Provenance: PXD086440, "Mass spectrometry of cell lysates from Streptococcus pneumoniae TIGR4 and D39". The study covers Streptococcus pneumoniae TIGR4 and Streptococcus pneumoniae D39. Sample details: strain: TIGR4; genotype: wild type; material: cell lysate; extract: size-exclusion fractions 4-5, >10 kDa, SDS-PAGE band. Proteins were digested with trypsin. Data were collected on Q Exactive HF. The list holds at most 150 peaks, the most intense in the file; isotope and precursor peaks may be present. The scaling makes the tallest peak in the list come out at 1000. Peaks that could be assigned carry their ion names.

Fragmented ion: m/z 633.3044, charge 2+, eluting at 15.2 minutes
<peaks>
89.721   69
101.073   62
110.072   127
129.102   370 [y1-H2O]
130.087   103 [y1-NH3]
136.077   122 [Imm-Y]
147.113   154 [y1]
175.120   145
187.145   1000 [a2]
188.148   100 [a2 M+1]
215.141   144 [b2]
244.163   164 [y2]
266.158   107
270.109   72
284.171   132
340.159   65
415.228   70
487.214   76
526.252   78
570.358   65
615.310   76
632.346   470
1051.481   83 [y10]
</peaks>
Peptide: TLGGYDDDGKPK
Est. probability: 90%
PTMs: none
Molecular formula: C54H84N14O21
Calculated mass: 1264.5935 Da
Share of listed intensity explained: 58%
Bond coverage: 3 of 11
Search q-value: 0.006
Taxon: Streptococcus pneumoniae
Observed mass: 1264.594 Da